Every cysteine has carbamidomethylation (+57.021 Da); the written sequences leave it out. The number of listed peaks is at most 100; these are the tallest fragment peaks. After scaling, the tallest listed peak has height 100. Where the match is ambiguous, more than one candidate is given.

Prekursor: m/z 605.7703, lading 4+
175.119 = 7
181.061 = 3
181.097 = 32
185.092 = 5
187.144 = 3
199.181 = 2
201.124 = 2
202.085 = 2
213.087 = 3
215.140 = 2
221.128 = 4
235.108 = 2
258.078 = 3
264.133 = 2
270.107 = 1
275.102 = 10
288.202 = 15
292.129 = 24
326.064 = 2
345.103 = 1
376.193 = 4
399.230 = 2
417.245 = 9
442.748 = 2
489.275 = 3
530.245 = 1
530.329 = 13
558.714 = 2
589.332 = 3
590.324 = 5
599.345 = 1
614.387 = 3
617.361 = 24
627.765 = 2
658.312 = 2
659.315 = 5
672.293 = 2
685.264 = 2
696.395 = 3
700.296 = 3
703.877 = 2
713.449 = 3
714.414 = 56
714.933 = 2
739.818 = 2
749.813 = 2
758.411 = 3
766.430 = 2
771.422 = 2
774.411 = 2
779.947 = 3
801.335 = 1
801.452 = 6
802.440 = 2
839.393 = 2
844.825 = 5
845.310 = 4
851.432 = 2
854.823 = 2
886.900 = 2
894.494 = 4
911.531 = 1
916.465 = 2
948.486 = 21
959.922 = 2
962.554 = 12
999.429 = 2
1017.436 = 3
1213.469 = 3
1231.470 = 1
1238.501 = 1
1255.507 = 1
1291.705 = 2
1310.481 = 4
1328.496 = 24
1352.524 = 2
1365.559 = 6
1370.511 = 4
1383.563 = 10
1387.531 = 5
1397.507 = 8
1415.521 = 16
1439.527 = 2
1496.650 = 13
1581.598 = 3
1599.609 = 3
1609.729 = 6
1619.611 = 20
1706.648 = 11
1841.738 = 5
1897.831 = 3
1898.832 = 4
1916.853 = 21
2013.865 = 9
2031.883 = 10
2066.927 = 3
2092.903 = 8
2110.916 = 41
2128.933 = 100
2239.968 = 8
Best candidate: YQPDGSYLIEEGNDSPSLELR with a calcium ion in place of two protons (+37.947 Da) (unlocalised) (good, 90%)
Neutral mass: 2419.052 Da
Fragment assignments: [(2128.933, "y19"), (714.414, "y6"), (2110.916, "y19-H2O"), (617.361, "y5"), (292.129, "b2"), (1916.853, "y17"), (1619.611, "b14"), (288.202, "y2"), (530.329, "y4"), (1496.650, "y13"), (1706.648, "b15"), (2031.883, "y18"), (275.102, "b2-NH3"), (1383.563, "y12"), (417.245, "y3"), (2013.865, "y18-H2O"), (2239.968, "y20-NH3"), (175.119, "y1"), (801.452, "y7"), (1609.729, "y14"), (1365.559, "y12-H2O"), (185.092, "int(SP)"), (1898.832, "y17-H2O"), (213.087, "int(PD)"), (739.818, "y13-H2O++"), (627.765, "y11++"), (264.133, "a2"), (916.465, "y8"), (399.230, "y3-H2O"), (201.124, "int(SL)"), (886.900, "y15++"), (270.107, "int(PDG)"), (599.345, "y5-H2O")]

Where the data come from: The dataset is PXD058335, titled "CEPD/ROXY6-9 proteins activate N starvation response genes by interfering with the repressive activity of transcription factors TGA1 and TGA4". The analysed material came from Arabidopsis thaliana. Sample conditions: strain: Col-0; material: root; treatment: biotin 150 µM, 1 h; extract: streptavidin pull-down of biotinylated proteins. Protease used: trypsin. Run on Q Exactive HF. These are deconvoluted peaks, so an ion of higher charge, the precursor included, can appear at its 1+ m/z.